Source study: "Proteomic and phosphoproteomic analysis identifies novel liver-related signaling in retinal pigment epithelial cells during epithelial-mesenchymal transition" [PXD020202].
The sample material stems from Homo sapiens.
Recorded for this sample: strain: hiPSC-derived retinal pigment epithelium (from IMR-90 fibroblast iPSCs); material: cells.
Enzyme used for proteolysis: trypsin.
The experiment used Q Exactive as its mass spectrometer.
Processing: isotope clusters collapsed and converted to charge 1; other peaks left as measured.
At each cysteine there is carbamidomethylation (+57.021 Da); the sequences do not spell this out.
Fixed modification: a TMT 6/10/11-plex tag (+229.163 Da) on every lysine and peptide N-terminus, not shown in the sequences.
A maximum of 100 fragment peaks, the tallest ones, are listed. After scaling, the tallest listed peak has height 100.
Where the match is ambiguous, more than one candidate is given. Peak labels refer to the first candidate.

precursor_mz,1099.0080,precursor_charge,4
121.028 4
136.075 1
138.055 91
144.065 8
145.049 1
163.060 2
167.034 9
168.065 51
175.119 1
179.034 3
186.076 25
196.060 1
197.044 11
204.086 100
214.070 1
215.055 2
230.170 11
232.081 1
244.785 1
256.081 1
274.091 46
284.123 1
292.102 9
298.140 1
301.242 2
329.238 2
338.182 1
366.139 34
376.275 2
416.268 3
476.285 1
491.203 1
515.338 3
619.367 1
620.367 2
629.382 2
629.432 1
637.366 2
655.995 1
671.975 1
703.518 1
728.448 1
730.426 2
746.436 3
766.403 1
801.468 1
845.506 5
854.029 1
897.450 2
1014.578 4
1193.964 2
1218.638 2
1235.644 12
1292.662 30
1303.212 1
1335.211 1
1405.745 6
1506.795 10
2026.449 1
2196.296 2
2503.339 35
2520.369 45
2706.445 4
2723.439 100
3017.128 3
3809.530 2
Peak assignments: 175.119 (y1) | 338.182 (y2) | 637.366 (y5) | 766.403 (y6) | 897.450 (y7) | 1235.644 (y10) | 1292.662 (y11) | 1405.745 (y12) | 1506.795 (y13) | 329.238 (b1) | 416.268 (b2) | 515.338 (b3) | 629.382 (b4) | 730.426 (b5) | 801.468 (b6) | 1014.578 (b8) | 301.242 (a1) | 138.055 (HexNAc fragment) | 144.065 (HexNAc fragment) | 168.065 (HexNAc-2H2O) | 186.076 (HexNAc-H2O) | 204.086 (HexNAc) | 274.091 (NeuAc-H2O) | 292.102 (NeuAc) | 366.139 (HexHexNAc) | 2520.369 (Y0) | 2723.439 (Y1) | 136.075 (immonium Y) | 230.170 (intact tag)
Assignment: VSVNTAN(+1872.65)VTLGPQLMEVTVYR, 0.90
Mods: an N-glycan of composition HexNAc3Hex6NeuAc1 on N7
Elemental formula: C179[13C]4H303N32[15N]O87S
Mass error: -2.2 ppm
Intensity explained: 84%
Bond coverage: 15 of 20
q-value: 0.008
Protein match: Transmembrane glycoprotein NMB (GPNMB, Q14956)
Residues whose order the peaks leave open: N7-V8, P12-L14, V17-V19